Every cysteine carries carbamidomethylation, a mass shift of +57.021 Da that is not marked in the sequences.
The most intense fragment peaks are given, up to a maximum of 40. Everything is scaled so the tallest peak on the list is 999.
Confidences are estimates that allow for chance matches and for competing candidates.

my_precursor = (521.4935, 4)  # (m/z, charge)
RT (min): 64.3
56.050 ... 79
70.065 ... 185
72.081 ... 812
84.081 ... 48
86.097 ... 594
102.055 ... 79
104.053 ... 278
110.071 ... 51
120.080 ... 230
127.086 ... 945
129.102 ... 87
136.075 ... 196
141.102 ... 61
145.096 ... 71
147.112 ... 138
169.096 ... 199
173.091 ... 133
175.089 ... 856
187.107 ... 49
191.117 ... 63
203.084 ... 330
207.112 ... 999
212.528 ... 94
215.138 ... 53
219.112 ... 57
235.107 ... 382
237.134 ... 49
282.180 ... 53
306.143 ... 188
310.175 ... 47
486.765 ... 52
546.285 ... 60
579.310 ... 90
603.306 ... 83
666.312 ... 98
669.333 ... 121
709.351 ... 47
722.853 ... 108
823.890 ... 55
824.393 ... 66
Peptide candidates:
- AMSFAMLDEDHKQPTAYK (confidence 90%)
Modified residues: none
Formula: C91H139N23O29S2
Mass error: -4.9 ppm
Explained intensity: 67%
Backbone bonds with an ion: 8 of 17
Protein match: Glutathione reductase (CNAG_02399, J9VS68)
Taxon: Cryptococcus neoformans
Assigned peaks:
70.065: immonium P
84.081: immonium K-NH3
86.097: immonium L/I
102.055: immonium E
104.053: immonium M
110.071: immonium H
120.080: immonium F
129.102: y1-H2O
136.075: immonium Y
145.096: internal TA-CO
147.112: y1
173.091: internal TA
175.089: a2
191.117: internal FA-CO
203.084: b2
207.112: internal SF-CO
219.112: internal FA
235.107: internal SF
306.143: internal SFA
310.175: y2
486.765: y8++
579.310: y5
666.312: y11++
722.853: y12++
823.890: y14++
824.393: y14++ iso1

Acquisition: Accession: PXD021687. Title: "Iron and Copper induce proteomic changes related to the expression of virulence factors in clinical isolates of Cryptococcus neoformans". Origin (species): Cryptococcus neoformans VNI. Sample details: strain: clinical isolate 2807 (VNI); material: cytoplasmic protein extract of yeast cells; medium: minimal medium. Proteolysis: trypsin. Mass spectrometer: Q Exactive HF.